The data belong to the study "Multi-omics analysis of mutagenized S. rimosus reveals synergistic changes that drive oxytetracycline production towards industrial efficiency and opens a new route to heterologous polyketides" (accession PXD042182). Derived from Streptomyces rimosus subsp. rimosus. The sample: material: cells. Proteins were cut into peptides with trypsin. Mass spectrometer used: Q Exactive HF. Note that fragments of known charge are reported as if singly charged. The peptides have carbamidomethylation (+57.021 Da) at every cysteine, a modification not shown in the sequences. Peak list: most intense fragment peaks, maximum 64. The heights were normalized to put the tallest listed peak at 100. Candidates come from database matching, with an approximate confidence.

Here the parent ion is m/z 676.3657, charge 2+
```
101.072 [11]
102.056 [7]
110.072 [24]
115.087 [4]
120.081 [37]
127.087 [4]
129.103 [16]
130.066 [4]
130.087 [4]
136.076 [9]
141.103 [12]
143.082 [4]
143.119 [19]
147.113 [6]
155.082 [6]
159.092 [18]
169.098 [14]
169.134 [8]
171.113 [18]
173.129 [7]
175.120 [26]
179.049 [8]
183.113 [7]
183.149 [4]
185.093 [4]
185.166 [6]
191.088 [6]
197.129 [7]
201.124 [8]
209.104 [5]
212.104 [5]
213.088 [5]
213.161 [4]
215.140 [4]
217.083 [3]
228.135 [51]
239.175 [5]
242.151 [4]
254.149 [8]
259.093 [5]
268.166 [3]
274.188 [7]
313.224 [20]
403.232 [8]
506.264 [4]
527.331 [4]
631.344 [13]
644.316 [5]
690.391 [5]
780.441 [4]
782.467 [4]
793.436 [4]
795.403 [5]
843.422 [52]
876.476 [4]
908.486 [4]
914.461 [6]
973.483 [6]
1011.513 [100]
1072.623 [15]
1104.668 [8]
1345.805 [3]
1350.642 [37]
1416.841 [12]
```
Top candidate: GLGLPAPDLDEVR
Estimated probability: 0.99
Also possible: n/a
Modifications: none; Calculated mass: 1350.7143 Da; Precursor mass error: +1.9 ppm; Share of listed intensity explained: 47%; Backbone bonds with an ion: 9 of 12; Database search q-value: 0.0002; Protein: aminodeoxychorismate lyase (dat2, A0ABY3ZA36); Residues: 57-69; Precursor neutral mass: 1350.717 Da
Peak identities:
m/z 102.056: Imm-E
m/z 141.103: internal PA-CO
m/z 143.119: a2
m/z 169.098: internal PA
m/z 171.113: b2
m/z 175.120: y1
m/z 185.093: internal PD-CO
m/z 213.088: internal PD
m/z 228.135: b3
m/z 268.166: internal GLP
m/z 274.188: y2
m/z 403.232: y3
m/z 506.264: y9 2+
m/z 631.344: y5
m/z 843.422: y7
m/z 914.461: y8
m/z 1011.513: y9